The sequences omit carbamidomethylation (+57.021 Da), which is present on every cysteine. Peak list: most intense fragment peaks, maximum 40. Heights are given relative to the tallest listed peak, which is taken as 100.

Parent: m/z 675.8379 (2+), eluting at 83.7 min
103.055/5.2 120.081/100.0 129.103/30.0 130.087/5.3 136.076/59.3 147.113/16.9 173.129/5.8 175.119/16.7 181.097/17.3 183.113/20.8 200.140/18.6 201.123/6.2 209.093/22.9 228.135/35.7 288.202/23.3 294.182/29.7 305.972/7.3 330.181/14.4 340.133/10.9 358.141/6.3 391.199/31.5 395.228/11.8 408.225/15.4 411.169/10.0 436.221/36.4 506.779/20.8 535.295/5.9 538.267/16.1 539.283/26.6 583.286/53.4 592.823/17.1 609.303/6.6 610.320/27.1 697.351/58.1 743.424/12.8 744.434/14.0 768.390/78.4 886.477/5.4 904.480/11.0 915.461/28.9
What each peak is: imm. F = 120.08 | y1-H2O = 129.10 | y1-NH3 = 130.09 | y1 = 147.11 | a2 = 181.10 | int LN-CO = 200.14 | b2 = 209.09 | int LN = 228.14 | y2 = 294.18 | y3 = 395.23 | a4 = 408.23 | b4 = 436.22 | y5 = 539.28 | b5 = 583.29 | y6 = 610.32 | y7 = 697.35 | y8 = 768.39 | y9 = 915.46
Proposed sequence: (pyro)-QPLNFASAGSTFK
Match probability: 99%
Not ruled out: none found
Chemical formula: C62H91N15O19 | Theoretical neutral mass: 1349.6616 Da | Precursor error: -0.2 ppm | Backbone bonds with an ion: 9 of 12 | Source protein: UDP-N-acetylenolpyruvoylglucosamine reductase (murB, Q180P9) | Residues: 218-230 | Organism: Clostridioides difficile | Observed mass: 1349.661 Da

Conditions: The sample comes from Clostridioides difficile 630. Sample details: strain: 630; material: spores; extract: total spore proteins, urea 8 M. The peptides come from proteins digested with trypsin. For these measurements the instrument was Q Exactive HF and fragmentation was done by HCD.